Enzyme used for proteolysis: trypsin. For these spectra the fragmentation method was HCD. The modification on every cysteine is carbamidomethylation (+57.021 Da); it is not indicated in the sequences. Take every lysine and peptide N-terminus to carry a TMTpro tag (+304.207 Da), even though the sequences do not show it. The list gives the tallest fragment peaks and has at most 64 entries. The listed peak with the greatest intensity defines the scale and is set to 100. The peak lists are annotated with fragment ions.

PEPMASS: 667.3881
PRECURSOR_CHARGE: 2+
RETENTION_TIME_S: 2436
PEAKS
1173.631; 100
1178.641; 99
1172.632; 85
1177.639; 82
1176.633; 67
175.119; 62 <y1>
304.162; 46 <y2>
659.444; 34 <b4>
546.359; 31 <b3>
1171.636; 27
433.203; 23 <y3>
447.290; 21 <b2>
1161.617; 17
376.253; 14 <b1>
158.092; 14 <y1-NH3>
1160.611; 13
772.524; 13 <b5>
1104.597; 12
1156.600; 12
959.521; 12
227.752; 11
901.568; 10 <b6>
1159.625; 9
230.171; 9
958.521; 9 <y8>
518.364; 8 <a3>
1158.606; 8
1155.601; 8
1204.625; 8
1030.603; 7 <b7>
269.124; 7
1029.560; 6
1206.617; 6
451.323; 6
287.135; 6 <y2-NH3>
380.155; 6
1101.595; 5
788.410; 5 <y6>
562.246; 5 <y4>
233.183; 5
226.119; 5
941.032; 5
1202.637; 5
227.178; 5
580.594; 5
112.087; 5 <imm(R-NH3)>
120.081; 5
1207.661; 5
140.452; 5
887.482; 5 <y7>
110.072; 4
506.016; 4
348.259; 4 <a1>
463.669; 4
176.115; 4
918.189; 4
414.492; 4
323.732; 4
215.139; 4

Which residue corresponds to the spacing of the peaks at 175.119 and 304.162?
For a gap of 129.043, the match is glutamate (E), with residue mass 129.043.

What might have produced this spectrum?
AAVLLEQ[Deamidated]ER
Reliability: very strong

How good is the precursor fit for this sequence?
m/z (calc) = 667.3860; error = +3.2 ppm.

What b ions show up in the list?
b1, b2, b3, b4, b5, b6 and b7.

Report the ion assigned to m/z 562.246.
For m/z 562.246, the assignment is y4: the last 4 residues (EQER), charge 1+.

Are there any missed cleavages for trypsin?
No site was missed.